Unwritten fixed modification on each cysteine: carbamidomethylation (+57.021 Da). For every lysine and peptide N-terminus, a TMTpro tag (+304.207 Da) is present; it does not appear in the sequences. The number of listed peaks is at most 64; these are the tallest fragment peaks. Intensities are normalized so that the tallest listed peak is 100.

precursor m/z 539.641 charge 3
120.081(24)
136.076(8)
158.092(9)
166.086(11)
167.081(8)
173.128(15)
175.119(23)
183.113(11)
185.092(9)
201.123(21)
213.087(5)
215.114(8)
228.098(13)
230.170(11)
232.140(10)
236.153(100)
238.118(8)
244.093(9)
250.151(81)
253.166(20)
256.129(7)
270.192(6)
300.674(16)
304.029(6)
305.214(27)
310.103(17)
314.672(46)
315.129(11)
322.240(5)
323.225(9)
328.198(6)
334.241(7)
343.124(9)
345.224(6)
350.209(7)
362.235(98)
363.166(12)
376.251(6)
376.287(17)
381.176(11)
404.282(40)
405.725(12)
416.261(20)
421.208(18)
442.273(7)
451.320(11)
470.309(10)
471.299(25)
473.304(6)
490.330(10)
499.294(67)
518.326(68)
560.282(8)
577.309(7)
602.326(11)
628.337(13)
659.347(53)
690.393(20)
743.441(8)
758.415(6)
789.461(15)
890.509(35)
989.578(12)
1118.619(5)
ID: GHEVTVLRPSAF, probability 99%
Modifications: only the fixed ones
Matched intensity: 51%
Bond coverage: 9 of 11
From protein: UDP-glucuronosyltransferase 2B15 (Ugt2b15, P36511)
Position in protein: 50-61
Measured neutral mass: 1615.901 Da
Specificity: one end was not made by the enzyme
Marked peaks: y1 = 166.086, y4 = 421.208, y5 = 577.309, y6 = 690.393, y7 = 789.461, y8 = 890.509, y9 = 989.578, y10 = 1118.619, b1 = 362.235, b2 = 499.294, b2++ = 250.151, b3 = 628.337, b3++ = 314.672, y5-NH3 = 560.282, b5-H2O++ = 405.725, a1 = 334.241, a2 = 471.299, internal PS-H2O = 167.081, internal VT-CO = 173.128, internal VT-H2O = 183.113, internal PS = 185.092, internal VT = 201.123, internal PSA-H2O = 238.118, internal PSA = 256.129, internal LR = 270.192, internal TVLR = 470.309, immonium F = 120.081, tag ion = 305.214

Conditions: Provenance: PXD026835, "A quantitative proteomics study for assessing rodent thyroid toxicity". The sample is from Rattus norvegicus. The peptides come from proteins digested with trypsin. MS/MS on Q Exactive HF, fragmentation by HCD.